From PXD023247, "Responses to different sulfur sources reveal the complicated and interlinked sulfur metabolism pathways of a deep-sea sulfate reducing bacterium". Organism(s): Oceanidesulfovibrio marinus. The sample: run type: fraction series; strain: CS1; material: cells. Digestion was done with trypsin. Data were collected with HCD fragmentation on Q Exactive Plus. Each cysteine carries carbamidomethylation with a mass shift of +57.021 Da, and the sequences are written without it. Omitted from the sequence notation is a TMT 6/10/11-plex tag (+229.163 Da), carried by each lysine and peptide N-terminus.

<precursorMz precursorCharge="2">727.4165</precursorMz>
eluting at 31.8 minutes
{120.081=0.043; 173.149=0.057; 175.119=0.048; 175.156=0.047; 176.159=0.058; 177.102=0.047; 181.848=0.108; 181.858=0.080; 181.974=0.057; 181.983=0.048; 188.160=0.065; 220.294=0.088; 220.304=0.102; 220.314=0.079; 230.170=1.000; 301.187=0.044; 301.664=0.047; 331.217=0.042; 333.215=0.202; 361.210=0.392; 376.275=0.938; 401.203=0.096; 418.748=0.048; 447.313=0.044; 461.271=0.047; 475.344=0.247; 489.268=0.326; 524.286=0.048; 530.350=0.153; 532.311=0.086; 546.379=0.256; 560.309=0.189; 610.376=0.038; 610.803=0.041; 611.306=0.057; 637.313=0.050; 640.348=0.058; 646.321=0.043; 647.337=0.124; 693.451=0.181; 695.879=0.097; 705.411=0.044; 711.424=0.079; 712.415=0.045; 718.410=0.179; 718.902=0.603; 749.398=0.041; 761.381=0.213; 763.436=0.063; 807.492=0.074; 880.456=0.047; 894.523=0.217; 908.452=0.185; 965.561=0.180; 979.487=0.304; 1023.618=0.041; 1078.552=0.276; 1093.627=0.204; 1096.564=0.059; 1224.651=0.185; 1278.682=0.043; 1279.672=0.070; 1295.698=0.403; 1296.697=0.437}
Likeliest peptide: MQASNFAVK 0.99
Elemental formula: C59[13C]8H110N14[15N]2O17S | Theoretical neutral mass: 1452.8165 Da | Precursor error: +1.4 ppm | Explained intensity: 66% | Cleavages seen: 8 of 8 | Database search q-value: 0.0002 | Observed mass: 1452.818 Da | Order taken from the database: none
Ions assigned: 376.275: y1, 475.344: y2, 546.379: y3, 693.451: y4, 807.492: y5, 894.523: y6, 965.561: y7, 1093.627: y8, 361.210: b1, 489.268: b2, 560.309: b3, 647.337: b4, 761.381: b5, 908.452: b6, 979.487: b7, 1078.552: b8, 333.215: a1, 461.271: a2, 532.311: a3, 880.456: a6, 718.410: precursor-H2O++, 718.902: precursor-NH3++, 120.081: imm F, 230.170: tag ion